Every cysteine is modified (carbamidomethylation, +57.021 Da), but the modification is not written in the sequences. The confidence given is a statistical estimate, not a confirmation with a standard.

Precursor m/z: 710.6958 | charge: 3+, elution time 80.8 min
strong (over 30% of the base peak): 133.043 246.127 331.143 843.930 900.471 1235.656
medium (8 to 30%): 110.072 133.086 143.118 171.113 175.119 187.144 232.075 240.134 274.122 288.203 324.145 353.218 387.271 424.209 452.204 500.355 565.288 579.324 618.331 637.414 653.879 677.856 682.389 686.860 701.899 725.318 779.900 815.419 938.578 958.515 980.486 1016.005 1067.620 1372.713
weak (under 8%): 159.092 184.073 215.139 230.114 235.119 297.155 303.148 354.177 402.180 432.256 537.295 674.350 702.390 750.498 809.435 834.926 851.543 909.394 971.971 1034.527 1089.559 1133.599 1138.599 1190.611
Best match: VACIGAWHPSK[GG]VMFSVAR [0.99]
Chemical formula: C95H148N28O24S2 | Monoisotopic mass: 2129.0663 Da | Precursor error: -0.3 ppm | Backbone bonds with an ion: 13 of 17 | From protein: 60s ribosomal protein l3 (A0A0F7SSD0) | Organism: Phaffia rhodozyma | Observed mass: 2129.066 Da | Order not fixed by the main ion series: S10-K11, V12-M13, S15-A17
Peak annotations: {"175.119": "y1", "432.256": "y4", "579.324": "y5", "809.435": "y7", "1138.599": "y9", "1235.656": "y10", "618.331": "y10++", "1372.713": "y11", "686.860": "y11++", "779.900": "y12++", "815.419": "y13++", "843.930": "y14++", "900.471": "y15++", "980.486": "y16++", "1016.005": "y17++", "171.113": "b2", "331.143": "b3", "677.856": "y11-H2O++", "834.926": "y14-H2O++", "971.971": "y16-NH3++", "143.118": "a2", "303.148": "a3", "232.075": "AC internal", "235.119": "HP internal", "246.127": "CI-CO internal", "274.122": "CI internal", "324.145": "WH internal", "402.180": "ACIG internal", "452.204": "GAWH internal", "110.072": "Imm-H", "133.043": "Imm-C(cam)", "159.092": "Imm-W"}

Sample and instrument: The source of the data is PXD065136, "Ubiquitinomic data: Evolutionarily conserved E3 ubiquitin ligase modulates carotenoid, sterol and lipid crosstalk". Organism(s): Phaffia rhodozyma. The sample: strain: CBS 6938; material: cells; time: 12 h culture; extract: K-ε-GG ubiquitin remnant peptide enrichment. Enzyme used for proteolysis: trypsin. Mass spectrometer: Q Exactive HF-X. Fragmentation method: HCD.